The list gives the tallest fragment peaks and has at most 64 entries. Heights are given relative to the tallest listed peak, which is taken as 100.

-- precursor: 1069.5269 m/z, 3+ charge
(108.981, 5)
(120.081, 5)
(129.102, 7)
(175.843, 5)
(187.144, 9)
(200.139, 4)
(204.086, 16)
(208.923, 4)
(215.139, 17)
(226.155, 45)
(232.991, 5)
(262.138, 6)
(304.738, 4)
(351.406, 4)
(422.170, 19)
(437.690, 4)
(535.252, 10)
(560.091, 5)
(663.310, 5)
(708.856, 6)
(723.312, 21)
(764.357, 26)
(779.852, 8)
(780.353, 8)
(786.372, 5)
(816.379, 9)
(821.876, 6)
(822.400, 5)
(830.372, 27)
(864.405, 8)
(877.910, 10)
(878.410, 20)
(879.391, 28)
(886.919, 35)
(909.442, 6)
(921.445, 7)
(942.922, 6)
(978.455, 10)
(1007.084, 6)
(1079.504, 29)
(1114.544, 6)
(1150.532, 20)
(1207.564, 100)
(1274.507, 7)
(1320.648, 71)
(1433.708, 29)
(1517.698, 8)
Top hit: LTPKPETSFEENDGNIILGATVDTQLC[+57.0215]DK picked at isotope +1 (probable, 90%)
Matched intensity: 77%
Backbone bonds with an ion: 14 of 28
Protein match: Liprin-beta-1 (PPFIBP1, Q86W92)
Species: Homo sapiens
Neutral mass: 3205.559 Da (M+1 peak)
Order not fixed by the main ion series: L1-T2, P3-N15, D28-K29
Annotated peaks: 262.138 [y(2)]; 422.170 [y(3)]; 535.252 [y(4)]; 663.310 [y(5)]; 764.357 [y(6)]; 879.391 [y(7)]; 978.455 [y(8)]; 1079.504 [y(9)]; 1150.532 [y(10)]; 1207.564 [y(11)]; 1320.648 [y(12)]; 1433.708 [y(13)]; 215.139 [b(2)]; 830.372 [b(15) 2+]; 886.919 [b(16) 2+]; 1114.544 [b(21) 2+]; 129.102 [y(1)-H2O]; 708.856 [y(13)-NH3 2+]; 821.876 [b(15)-NH3 2+]; 877.910 [b(16)-H2O 2+]; 878.410 [b(16)-NH3 2+]; 187.144 [a(2)]; 226.155 [int. PK]; 120.081 [imm(F)]

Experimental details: The sample is from Homo sapiens. Recorded for this sample: fraction: 04. Proteins were proteolysed with trypsin. Peptide fragmentation: HCD.